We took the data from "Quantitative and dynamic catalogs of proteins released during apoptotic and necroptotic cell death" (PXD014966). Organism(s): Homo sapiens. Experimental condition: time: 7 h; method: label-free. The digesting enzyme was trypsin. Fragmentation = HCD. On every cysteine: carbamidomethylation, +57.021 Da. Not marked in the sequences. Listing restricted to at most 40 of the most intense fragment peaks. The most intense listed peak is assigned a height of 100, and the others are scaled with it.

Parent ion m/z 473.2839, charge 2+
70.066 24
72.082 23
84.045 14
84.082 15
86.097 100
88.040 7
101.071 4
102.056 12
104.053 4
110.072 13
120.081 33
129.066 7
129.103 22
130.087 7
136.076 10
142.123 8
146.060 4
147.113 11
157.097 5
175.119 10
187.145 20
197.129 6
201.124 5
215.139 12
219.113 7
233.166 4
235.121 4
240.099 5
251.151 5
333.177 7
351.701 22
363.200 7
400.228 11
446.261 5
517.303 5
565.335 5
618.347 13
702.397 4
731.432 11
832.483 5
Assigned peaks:
84.045 → immonium E-H2O
84.082 → immonium K-NH3
86.097 → immonium L/I
102.056 → immonium E
129.103 → y1-H2O
130.087 → y1-NH3
147.113 → y1
187.145 → a2
197.129 → b2-H2O
215.139 → b2
333.177 → y3
446.261 → y4
517.303 → y5
618.347 → y6
731.432 → y7
832.483 → y8
Plausible peptides:
  LTITALGEK	0.99
Formula: C42H76N10O14; Bond coverage: 7 of 8; Source protein: MORC family CW-type zinc finger protein 3 (MORC3, Q14149); Protein positions: 369-377; Observed mass: 944.553 Da; Order taken from the database: G7-E8